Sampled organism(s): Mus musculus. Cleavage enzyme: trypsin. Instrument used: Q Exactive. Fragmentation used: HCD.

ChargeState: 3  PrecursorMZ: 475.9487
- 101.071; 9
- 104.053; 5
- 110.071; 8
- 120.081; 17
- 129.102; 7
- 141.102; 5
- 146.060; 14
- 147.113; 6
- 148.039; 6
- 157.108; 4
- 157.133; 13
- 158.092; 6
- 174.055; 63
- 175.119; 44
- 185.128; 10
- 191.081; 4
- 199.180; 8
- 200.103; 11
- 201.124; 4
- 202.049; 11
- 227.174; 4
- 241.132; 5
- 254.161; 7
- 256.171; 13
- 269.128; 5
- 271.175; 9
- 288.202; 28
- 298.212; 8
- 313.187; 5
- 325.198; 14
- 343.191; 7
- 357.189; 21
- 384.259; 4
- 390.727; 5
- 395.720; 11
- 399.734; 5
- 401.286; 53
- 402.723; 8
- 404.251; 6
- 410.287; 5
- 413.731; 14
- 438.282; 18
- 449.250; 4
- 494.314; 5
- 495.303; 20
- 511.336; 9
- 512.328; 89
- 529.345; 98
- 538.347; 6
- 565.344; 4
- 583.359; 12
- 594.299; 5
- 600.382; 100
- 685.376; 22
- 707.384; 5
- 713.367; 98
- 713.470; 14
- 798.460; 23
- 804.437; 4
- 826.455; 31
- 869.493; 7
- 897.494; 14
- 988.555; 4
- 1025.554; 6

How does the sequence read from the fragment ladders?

The precursor m/z of 475.9487 at charge 3+ translates to a neutral mass of 1424.824 Da.

y series, C-terminal end first, starting from the mass of water plus a proton (19.018):
y1 175.119: +156.101 = R
y2 288.202: +113.083 = L/I
y3 401.286: +113.084 = L/I
y4 529.345: +128.059 = Q
y5 600.382: +71.037 = A
y6 713.470: +113.088 = L/I
y8 988.555: +275.085 = a gap consistent with M(+15.99) + Q
Remainder from the last y ion to MH+: 437.28 = a stretch of undetermined residues

b ladder as read from the N-terminus, with a proton (1.007) as the base:
b2 254.161: +253.154 = a gap consistent with P + R
b3 325.198: +71.037 = A
b4 438.282: +113.084 = L/I
b5 495.303: +57.021 = G
b? 713.367: +218.064 = a gap consistent with A + M(+15.99), or M + S
b? 826.455: +113.088 = L/I
b? 897.494: +71.039 = A
b? 1025.554: +128.060 = Q
Whole peptide (MH+, less water) minus the last b ion: 382.27 = a stretch of undetermined residues

Partial sequence: (253.154 Da)ALG(218.064 Da)LAQLLR. L is written for L/I.

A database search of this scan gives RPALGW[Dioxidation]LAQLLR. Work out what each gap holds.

253.154 = RP (calculated 253.154)
218.064 = W[Dioxidation] (calculated 218.069)
Total: 1424.825 Da calculated, 1424.824 Da from the precursor.

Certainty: fairly high, 90%
Peaks accounted for: 101.07 -> imm(Q); 157.11 -> y1-H2O; 157.13 -> internal AL-CO; 158.09 -> y1-NH3; 175.12 -> y1; 185.13 -> internal AL; 199.18 -> internal LL-CO; 200.10 -> internal AQ; 227.17 -> internal LL; 254.16 -> b2; 271.18 -> y2-NH3; 288.20 -> y2; 313.19 -> internal LAQ; 325.20 -> b3; 357.19 -> b6²⁺; 384.26 -> y3-NH3; 401.29 -> y3; 410.29 -> a4; 413.73 -> b7²⁺; 438.28 -> b4; 449.25 -> b8²⁺; 495.30 -> b5; 511.34 -> y4-H2O; 529.35 -> y4; 583.36 -> y5-NH3; 600.38 -> y5; 685.38 -> a6; 713.37 -> b6; 713.47 -> y6; 798.46 -> a7; 826.46 -> b7; 869.49 -> a8; 897.49 -> b8; 988.56 -> y8; 1025.55 -> b9